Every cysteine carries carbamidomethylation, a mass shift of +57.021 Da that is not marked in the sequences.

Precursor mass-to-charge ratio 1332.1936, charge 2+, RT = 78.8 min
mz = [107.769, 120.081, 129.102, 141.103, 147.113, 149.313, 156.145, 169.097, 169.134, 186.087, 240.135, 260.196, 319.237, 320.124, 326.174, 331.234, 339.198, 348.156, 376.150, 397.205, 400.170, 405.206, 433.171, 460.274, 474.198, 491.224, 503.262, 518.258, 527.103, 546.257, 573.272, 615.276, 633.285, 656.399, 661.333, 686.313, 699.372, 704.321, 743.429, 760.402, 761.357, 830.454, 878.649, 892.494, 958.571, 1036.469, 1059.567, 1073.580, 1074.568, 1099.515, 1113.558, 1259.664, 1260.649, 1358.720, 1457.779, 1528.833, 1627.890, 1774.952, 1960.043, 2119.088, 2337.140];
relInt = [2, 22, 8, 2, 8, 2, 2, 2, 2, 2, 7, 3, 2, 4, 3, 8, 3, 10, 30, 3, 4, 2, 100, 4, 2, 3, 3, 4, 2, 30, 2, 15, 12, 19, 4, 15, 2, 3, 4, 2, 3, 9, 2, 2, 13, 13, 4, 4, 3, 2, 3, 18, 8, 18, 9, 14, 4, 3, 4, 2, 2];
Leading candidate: [Acetyl]-ADFGISAGQFVAVVWDKSSPVEALK
Est. probability: 0.99
Calculated monoisotopic mass: 2662.3643 Da
Mass error: +3.1 ppm
Share of listed intensity explained: 85%
Cleavages seen: 21 of 24
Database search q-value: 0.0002
Protein: Anamorsin (CIAPIN1, Q6FI81)
Location: 2-26
Species: Homo sapiens
Order not shown by the fragments: A1-F3, P20-V21
Peak labels:
mz,ion
147.11,y1
260.20,y2
331.23,y3
460.27,y4
656.40,y6
743.43,y7
830.45,y8
958.57,y9
1073.58,y10
1259.66,y11
1358.72,y12
1457.78,y13
1528.83,y14
1627.89,y15
1774.95,y16
1960.04,y18
1059.57,y20^2
376.15,b3
433.17,b4
546.26,b5
633.29,b6
704.32,b7
761.36,b8
1036.47,b10
129.10,y1-H2O
615.28,b6-H2O
686.31,b7-H2O
348.16,a3
518.26,a5
186.09,internal-GQ
320.12,internal-DFG
397.21,internal-PVEA
120.08,F immonium

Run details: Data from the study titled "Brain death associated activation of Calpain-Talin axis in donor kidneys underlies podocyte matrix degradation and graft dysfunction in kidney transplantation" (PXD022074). Organism: Homo sapiens. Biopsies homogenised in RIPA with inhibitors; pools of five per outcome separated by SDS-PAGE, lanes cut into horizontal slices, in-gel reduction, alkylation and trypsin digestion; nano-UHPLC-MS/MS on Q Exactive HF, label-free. The sample: run type: fraction series; material: kidney cortex biopsy, pooled; fraction: gel slice 16. Proteins were digested with trypsin. Note that the instrument was Q Exactive HF.